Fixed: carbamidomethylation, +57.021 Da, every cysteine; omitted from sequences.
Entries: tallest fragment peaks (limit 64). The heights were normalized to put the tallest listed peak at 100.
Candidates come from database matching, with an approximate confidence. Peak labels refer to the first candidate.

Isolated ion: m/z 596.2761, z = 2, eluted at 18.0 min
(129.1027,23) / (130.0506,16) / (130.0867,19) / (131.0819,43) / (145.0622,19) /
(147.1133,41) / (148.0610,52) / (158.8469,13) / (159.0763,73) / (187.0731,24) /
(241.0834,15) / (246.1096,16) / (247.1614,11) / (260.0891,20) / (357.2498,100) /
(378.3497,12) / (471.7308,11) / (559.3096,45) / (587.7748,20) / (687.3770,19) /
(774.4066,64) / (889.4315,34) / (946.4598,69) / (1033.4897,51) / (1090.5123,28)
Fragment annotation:
- y1 +K, 147.1133
- y3 +PI, 357.2498
- y5 +SD, 559.3096
- y6 +Q, 687.3770
- y7 +S, 774.4066
- y8 +D, 889.4315
- y9 +G, 946.4598
- y10 +S, 1033.4897
- y11 +G, 1090.5123
- b2 +TG, 159.0763
- b3 +S, 246.1096
- y1-H2O, 129.1027
- y1-NH3, 130.0867
- a2, 131.0819
- parent-NH3²⁺, 587.7748
- int. GS, 145.0622
- int. SGD, 260.0891
Matches:
* TGSGDSQSDPIK (confidence 0.99)
PTMs: none
Chemical formula: C47H78N14O22
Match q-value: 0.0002
From protein: DNA, SC111 (AO090701000540, Q2U877)
Position in protein: 41-52
Species: Aspergillus oryzae
Residues whose order the peaks leave open: S8-D9, P10-I11

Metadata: The study's record names Lathyrus oleraceus and Aspergillus oryzae RIB40. Sample details: material: aqueous extract of colonized pea; time: 7 days; medium: whole yellow pea (solid-state fermentation). The peptides result from digestion with trypsin. Tandem mass spectra were obtained on Orbitrap Exploris 480.